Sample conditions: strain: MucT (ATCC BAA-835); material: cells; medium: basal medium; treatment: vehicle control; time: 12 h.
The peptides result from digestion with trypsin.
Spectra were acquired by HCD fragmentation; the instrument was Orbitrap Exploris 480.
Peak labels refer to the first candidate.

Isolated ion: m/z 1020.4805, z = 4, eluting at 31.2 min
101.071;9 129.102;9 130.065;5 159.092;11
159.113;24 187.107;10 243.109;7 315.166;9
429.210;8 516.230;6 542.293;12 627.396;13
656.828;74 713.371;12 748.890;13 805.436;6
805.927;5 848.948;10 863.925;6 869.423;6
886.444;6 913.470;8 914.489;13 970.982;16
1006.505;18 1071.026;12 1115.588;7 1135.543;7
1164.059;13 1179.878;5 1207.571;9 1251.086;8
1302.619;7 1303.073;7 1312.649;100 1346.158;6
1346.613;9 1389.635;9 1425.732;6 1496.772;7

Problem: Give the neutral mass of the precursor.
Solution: 4077.893 Da; that is (m/z − 1.00728) times 4.

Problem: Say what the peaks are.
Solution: y12 (1312.649); y12^2 (656.828); a2 (159.113); y19^2 (1006.505); y18^2 (970.982); y22^2 (1164.059); y5 (627.396); y14^2 (748.890); y20^2 (1071.026); b5 (542.293); y13^2 (713.371); imm W (159.092); b2 (187.107); y16^2 (848.948); b3 (315.166); y23^2 (1207.571); y27^2 (1389.635); y1-H2O (129.102); imm Q (101.071); y17^2 (913.470); y24^2 (1251.086); b4 (429.210); y14 (1496.772); y21^2 (1135.543); int. QN (243.109); b10 (1115.588); b8-NH3 (869.423); y13 (1425.732); y15^2 (805.436); b8 (886.444); y33^3 (1179.878)

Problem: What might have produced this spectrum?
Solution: SVQNLNMVKTWSSCSSGEEADESIAIPGEDASEPVQRK 0.99